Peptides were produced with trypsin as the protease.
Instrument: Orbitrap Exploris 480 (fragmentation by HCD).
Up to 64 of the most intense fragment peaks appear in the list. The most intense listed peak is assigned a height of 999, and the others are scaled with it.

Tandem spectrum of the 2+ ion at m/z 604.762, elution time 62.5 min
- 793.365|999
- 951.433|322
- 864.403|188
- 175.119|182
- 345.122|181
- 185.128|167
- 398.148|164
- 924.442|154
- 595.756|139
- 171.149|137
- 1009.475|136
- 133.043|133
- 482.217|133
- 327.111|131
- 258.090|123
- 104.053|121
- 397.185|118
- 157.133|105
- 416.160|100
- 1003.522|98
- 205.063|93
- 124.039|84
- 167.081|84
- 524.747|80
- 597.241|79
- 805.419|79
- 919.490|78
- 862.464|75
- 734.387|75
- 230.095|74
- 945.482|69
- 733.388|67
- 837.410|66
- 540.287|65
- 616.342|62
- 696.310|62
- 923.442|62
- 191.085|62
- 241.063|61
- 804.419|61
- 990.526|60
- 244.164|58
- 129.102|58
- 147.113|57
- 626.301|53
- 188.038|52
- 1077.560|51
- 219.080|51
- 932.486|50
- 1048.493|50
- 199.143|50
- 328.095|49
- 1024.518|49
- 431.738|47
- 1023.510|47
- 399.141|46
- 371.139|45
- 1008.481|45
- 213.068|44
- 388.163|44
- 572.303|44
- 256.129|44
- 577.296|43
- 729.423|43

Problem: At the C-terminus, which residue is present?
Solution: The residue is arginine (R).

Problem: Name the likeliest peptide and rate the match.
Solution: C[Carbamidomethyl]PSAPVDFC[Carbamidomethyl]R 99%

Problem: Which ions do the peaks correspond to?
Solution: {"133.043": "a1", "175.119": "y1", "230.095": "a2", "256.129": "int(PSA)", "258.090": "b2", "327.111": "b3-H2O", "345.122": "b3", "388.163": "a4", "397.185": "y6++", "398.148": "b4-H2O", "416.160": "b4", "482.217": "y3", "524.747": "y9++", "595.756": "precursor-H2O++", "597.241": "y4", "696.310": "y5", "793.365": "y6", "864.403": "y7", "951.433": "y8", "1048.493": "y9"}
Probably mixed in: MSAGPAADVYVK [z=2] - y1 147.113, b2 219.080, y8 862.464, y9 919.490, y10 990.526, y11 1077.560